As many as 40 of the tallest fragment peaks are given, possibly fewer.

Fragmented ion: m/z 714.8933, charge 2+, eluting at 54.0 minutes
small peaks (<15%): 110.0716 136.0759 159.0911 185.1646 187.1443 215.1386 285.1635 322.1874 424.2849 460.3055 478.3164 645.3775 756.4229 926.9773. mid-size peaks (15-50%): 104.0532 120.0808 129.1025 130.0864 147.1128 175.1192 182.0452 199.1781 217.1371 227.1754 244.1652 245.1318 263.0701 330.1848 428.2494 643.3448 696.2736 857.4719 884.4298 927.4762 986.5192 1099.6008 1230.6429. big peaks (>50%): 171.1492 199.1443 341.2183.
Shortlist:
1. VVMLETLSQSPPK, almost certain
Molecular formula: C63H109N15O20S
Monoisotopic mass: 1427.7694 Da
Matched intensity: 69%
Protein match: Poly(rC)-binding protein 2 (PCBP2, Q15366)
Residues: 164-176
Protein's organism: Homo sapiens
Measured neutral mass: 1427.772 Da
Order taken from the database: S8-Q9
Peaks accounted for: 147.1128 -> y1, 244.1652 -> y2, 341.2183 -> y3, 428.2494 -> y4, 643.3448 -> y6, 756.4229 -> y7, 857.4719 -> y8, 986.5192 -> y9, 1099.6008 -> y10, 1230.6429 -> y11, 199.1443 -> b2, 330.1848 -> b3, 129.1025 -> y1-H2O, 130.0864 -> y1-NH3, 171.1492 -> a2, 187.1443 -> int TL-CO, 215.1386 -> int TL, 217.1371 -> int ML-CO, 245.1318 -> int ML, 104.0532 -> imm M

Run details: The sample originates from Homo sapiens. Recorded for this sample: material: liver tissue; method: LC-MS/MS, Q Exactive HF. MS/MS fragmentation: HCD.